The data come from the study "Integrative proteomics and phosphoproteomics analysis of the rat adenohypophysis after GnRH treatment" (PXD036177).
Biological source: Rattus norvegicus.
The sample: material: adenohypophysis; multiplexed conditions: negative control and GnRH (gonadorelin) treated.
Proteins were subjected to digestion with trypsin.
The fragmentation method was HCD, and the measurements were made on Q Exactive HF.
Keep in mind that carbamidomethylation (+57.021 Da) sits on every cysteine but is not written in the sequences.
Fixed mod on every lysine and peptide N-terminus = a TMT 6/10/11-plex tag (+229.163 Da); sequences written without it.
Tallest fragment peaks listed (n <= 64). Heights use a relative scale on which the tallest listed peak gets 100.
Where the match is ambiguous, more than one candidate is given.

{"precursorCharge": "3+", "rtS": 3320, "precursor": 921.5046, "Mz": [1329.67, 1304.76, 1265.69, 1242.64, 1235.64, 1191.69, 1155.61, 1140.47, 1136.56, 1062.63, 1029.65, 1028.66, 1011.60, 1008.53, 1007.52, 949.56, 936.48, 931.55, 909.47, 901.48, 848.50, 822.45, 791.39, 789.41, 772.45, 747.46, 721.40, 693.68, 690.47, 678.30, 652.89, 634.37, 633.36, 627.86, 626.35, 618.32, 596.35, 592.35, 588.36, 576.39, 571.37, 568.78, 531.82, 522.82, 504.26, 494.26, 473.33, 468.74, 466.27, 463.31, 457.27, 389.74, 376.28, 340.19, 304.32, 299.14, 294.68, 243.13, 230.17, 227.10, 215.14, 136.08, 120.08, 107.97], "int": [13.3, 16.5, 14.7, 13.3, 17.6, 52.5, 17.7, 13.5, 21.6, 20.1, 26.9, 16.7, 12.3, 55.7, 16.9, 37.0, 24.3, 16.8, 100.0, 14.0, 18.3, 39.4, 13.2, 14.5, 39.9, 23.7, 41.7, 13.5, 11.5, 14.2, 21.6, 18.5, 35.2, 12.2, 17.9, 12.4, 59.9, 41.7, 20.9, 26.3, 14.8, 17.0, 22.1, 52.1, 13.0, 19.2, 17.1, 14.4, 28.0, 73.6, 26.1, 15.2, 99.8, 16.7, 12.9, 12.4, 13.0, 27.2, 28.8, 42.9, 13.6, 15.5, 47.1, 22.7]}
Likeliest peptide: LAGYLTTLELESSFVSTEESK
Confidence: 90%
Theoretical neutral mass: 2761.4679 Da | Bond coverage: 17 of 20 | Protein's organism: Rattus norvegicus | Residues the ladder does not order: L1-Y4
Fragment annotation: {"120.08": "immonium F", "136.08": "immonium Y", "215.14": "int(LT)", "230.17": "whole tag", "243.13": "int(LE)", "376.28": "y1", "463.31": "y2", "592.35": "y3", "634.37": "b4", "721.40": "y4", "747.46": "b5", "822.45": "y5", "848.50": "b6", "909.47": "y6", "931.55": "b7-H2O", "949.56": "b7", "1008.53": "y7", "1062.63": "b8", "1155.61": "y8", "1191.69": "b9", "1242.64": "y9", "1304.76": "b10", "1329.67": "y10"}